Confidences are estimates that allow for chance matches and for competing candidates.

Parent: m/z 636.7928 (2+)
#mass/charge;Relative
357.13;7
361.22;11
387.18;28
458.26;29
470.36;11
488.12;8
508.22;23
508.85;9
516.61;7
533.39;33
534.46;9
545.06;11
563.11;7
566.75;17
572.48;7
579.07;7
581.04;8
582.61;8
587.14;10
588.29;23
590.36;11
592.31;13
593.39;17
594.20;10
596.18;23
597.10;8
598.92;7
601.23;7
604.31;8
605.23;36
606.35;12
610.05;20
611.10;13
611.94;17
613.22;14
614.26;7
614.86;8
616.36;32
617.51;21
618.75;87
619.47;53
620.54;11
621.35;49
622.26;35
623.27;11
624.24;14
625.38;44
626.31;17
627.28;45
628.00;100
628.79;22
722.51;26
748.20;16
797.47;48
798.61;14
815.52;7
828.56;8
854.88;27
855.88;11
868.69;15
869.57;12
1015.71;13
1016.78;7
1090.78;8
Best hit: EQM[+15.9949]AYTGDTIK
Confidence: 99%
Modifications: oxidation on M3 | Theoretical neutral mass: 1271.5704 Da | Cleavages seen: 6 of 10 | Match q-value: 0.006
Explained peaks: {"361.22": "y3+", "387.18": "b3-H2O+", "458.26": "b4-H2O+ or y4-H2O+", "533.39": "y5+", "534.46": "y5+ isotope", "572.48": "y10++", "621.35": "b5-H2O+", "628.00": "parent-H2O++", "797.47": "y7+", "798.61": "y7+ isotope", "868.69": "y8+", "1015.71": "y9+", "1016.78": "y9+ isotope"}

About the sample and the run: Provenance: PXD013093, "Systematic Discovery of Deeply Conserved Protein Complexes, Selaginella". Sample from Selaginella moellendorffii. Sample conditions: run type: fraction series; material: green tissue; extract: native protein extract, size exclusion chromatography; fraction: SEC fraction 12. The proteins underwent trypsin digestion. Note that the instrument was Orbitrap Fusion Lumos. The fragment scans are low resolution (about ±0.5 m/z).